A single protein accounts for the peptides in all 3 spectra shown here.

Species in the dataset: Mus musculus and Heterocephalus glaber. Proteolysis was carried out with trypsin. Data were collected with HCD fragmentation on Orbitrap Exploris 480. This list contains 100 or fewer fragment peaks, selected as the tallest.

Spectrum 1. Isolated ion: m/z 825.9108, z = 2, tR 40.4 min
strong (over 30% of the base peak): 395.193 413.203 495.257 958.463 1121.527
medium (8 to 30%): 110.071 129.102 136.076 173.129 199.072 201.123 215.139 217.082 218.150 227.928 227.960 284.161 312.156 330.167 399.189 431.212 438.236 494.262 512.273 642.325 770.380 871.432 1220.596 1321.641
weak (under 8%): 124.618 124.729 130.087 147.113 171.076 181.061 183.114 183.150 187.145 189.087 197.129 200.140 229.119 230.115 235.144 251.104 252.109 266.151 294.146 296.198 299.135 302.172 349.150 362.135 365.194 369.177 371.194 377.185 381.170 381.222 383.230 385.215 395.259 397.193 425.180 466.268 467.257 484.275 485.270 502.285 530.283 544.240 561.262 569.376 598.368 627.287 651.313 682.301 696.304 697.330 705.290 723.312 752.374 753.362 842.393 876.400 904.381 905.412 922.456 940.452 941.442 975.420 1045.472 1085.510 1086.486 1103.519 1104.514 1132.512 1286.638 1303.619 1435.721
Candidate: ESITVYSTQFGGYAK
Match confidence: 90%
Interpreted peaks: 1121.527 -> y10, 413.203 -> b4-H2O, 958.463 -> y9, 495.257 -> y5, 642.325 -> y6, 1321.641 -> y12, 1220.596 -> y11, 312.156 -> b3-H2O, 871.432 -> y8, 217.082 -> b2, 199.072 -> b2-H2O, 129.102 -> y1-H2O, 512.273 -> b5-H2O, 431.212 -> b4, 438.236 -> y4, 201.123 -> y2-NH3, 136.076 -> Imm-Y, 330.167 -> b3, 770.380 -> y7, 215.139 -> int. IT, 218.150 -> y2, 197.129 -> int. IT-H2O, 189.087 -> a2, 302.172 -> a3, 1104.514 -> y10-H2O isotope, 753.362 -> y7-NH3, 147.113 -> y1, 1103.519 -> y10-H2O, 530.283 -> b5, 941.442 -> y9-NH3, 200.140 -> y2-H2O, 940.452 -> y9-H2O, 187.145 -> int. IT-CO, 752.374 -> y14-H2O(2+), 130.087 -> y1-NH3, 502.285 -> a5, 251.104 -> int. YS, 349.150 -> int. GGYA, 425.180 -> int. FGGY, 230.115 -> int. TQ, 561.262 -> y10(2+), 377.185 -> y7-NH3(2+)

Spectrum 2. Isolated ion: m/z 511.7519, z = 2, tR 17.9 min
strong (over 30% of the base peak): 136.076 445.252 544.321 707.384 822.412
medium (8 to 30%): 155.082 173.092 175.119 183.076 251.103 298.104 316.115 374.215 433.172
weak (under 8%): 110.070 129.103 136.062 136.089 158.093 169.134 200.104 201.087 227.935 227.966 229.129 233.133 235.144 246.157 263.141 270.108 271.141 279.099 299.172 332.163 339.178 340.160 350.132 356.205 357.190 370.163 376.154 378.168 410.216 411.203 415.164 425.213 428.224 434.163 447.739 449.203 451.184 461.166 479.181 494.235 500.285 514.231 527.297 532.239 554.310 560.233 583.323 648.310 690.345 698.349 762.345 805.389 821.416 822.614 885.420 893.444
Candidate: EADYVAQAR
Match confidence: 99%
Interpreted peaks: 445.252 -> y4, 544.321 -> y5, 136.076 -> Imm-Y, 822.412 -> y7, 707.384 -> y6, 173.092 -> a2, 298.104 -> b3-H2O, 374.215 -> y3, 251.103 -> int. DY-CO, 183.076 -> b2-H2O, 175.119 -> y1, 316.115 -> b3, 246.157 -> y2, 461.166 -> b4-H2O, 279.099 -> int. DY, 201.087 -> b2, 428.224 -> y4-NH3, 893.444 -> y8, 235.144 -> int. YV-CO, 229.129 -> y2-NH3, 451.184 -> a4, 200.104 -> int. AQ, 357.190 -> y3-NH3, 527.297 -> y5-NH3, 378.168 -> int. DYV, 263.141 -> int. YV, 560.233 -> b5-H2O, 479.181 -> b4, 805.389 -> y7-NH3, 299.172 -> int. VAQ, 449.203 -> int. ADYV, 158.093 -> y1-NH3, 356.205 -> y3-H2O, 271.141 -> int. AQA

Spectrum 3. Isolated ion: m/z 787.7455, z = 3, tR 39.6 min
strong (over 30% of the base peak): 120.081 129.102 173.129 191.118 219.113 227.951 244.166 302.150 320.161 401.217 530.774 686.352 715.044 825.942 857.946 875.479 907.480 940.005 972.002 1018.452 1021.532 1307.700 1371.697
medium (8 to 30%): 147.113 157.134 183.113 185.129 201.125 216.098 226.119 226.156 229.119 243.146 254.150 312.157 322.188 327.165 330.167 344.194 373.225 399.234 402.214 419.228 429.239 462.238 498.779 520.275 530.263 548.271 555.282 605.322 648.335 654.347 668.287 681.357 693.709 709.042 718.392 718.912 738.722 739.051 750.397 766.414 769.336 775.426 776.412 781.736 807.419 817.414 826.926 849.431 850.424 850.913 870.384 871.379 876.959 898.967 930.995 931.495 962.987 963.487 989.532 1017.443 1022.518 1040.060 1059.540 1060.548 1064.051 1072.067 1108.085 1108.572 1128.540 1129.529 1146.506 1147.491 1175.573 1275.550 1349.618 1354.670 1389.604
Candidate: FATVEVTNKPVDEALREAM[Oxidation]PK
Match confidence: 99%
Interpreted peaks: 972.002 -> y17(2+), 857.946 -> y15(2+), 219.113 -> b2, 320.161 -> b3, 120.081 -> Imm-F, 1371.697 -> y12, 686.352 -> y12(2+), 302.150 -> b3-H2O, 907.480 -> y16(2+), 244.166 -> y2, 191.118 -> a2, 129.102 -> y1-H2O, 715.044 -> y19(3+), 940.005 -> y17-CH4SO(2+), 1307.700 -> y12-CH4SO, 401.217 -> b4-H2O, 173.129 -> int. TV-CO, 825.942 -> y15-CH4SO(2+), 1021.532 -> y18(2+), 530.774 -> y9(2+), 875.479 -> y16-CH4SO(2+), 201.125 -> int. TV, 750.397 -> y13(2+), 330.167 -> int. TVE, 989.532 -> y18-CH4SO(2+), 1060.548 -> y9, 1072.067 -> y19(2+), 530.263 -> b5-H2O, 739.051 -> y20(3+) isotope, 807.419 -> y14(2+), 963.487 -> y17-NH3(2+), 681.357 -> y18(3+), 548.271 -> b5, 243.146 -> int. NK, 931.495 -> y8, 898.967 -> y16-NH3(2+), 962.987 -> y17-H2O(2+), 766.414 -> parent-CH4SO(3+), 1040.060 -> y19-CH4SO(2+), 312.157 -> int. PVD, 738.722 -> y20(3+), 229.119 -> int. VE, 1175.573 -> y10, 781.736 -> parent-H2O(3+), 226.156 -> y2-H2O, 462.238 -> y4, 849.431 -> y15-NH3(2+), 147.113 -> y1, 775.426 -> y14-CH4SO(2+), 1059.540 -> b19(2+), 429.239 -> int. TVEV, 399.234 -> int. LRE, 498.779 -> y9-CH4SO(2+), 183.113 -> int. TV-H2O, 344.194 -> int. TNK, 419.228 -> b4, 876.959 -> b16-H2O(2+), 216.098 -> int. TN, 1354.670 -> y12-NH3, 520.275 -> a5
Probably mixed in: ALGGGAEFTTAC[Carbamidomethyl]DFR (2+, m/z 786.86): 185.129 -> b2, 322.188 -> y2, 668.287 -> y5, 769.336 -> y6, 870.384 -> y7, 1017.443 -> y8

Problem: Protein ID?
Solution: Heme-binding protein 1 (Hebp1, G5BYF2, Heterocephalus glaber).

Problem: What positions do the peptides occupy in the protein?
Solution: FATVEVTNKPVDEALREAMPK (41-61), ESITVYSTQFGGYAK (126-140), EADYVAQAR (141-149).

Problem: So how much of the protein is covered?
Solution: Of the 189 residues in the protein, the peptides cover 45, or 24%.